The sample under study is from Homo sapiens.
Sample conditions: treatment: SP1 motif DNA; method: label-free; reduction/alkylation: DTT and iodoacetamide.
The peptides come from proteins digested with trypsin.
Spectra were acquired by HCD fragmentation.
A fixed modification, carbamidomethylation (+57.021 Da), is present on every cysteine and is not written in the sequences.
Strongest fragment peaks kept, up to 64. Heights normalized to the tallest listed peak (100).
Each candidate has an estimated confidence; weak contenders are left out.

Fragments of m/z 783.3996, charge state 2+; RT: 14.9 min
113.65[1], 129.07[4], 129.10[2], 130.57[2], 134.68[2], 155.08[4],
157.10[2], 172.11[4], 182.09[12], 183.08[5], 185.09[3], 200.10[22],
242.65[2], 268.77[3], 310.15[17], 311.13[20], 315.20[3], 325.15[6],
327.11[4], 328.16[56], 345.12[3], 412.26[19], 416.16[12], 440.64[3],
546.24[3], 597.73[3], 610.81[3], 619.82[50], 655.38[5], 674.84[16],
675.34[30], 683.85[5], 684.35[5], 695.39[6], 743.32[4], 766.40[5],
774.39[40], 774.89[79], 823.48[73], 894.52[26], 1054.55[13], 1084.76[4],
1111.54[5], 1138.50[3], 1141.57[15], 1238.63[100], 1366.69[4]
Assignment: QAQPSCAPASRPPAK
Confidence in the match: 99%
Modifications: only the fixed ones
Theoretical neutral mass: 1564.7780 Da
Precursor mass error: +4.2 ppm
Explained intensity: 92%
Protein's organism: Homo sapiens
Precursor neutral mass: 1564.785 Da
Residues whose order the peaks leave open: Q1-A2, P8-A9, S10-R11, P13-K15
Matched peaks: 129.10 y1-H2O, 157.10 int(PS-CO), 172.11 a2, 182.09 b2-H2O, 183.08 b2-NH3, 185.09 int(PS), 200.10 b2, 310.15 b3-H2O, 311.13 b3-NH3, 315.20 y3, 327.11 int(PSC-H2O), 328.16 b3, 345.12 int(PSC), 412.26 y4, 416.16 int(PSCA), 610.81 y12-H2O++, 619.82 y12++, 655.38 y6, 674.84 y13-H2O++, 675.34 y13-NH3++, 683.85 y13++, 684.35 y13++ isotope, 743.32 b7, 774.39 parent-H2O++, 774.89 parent-NH3++, 823.48 y8, 894.52 y9, 1054.55 y10, 1141.57 y11, 1238.63 y12, 1366.69 y13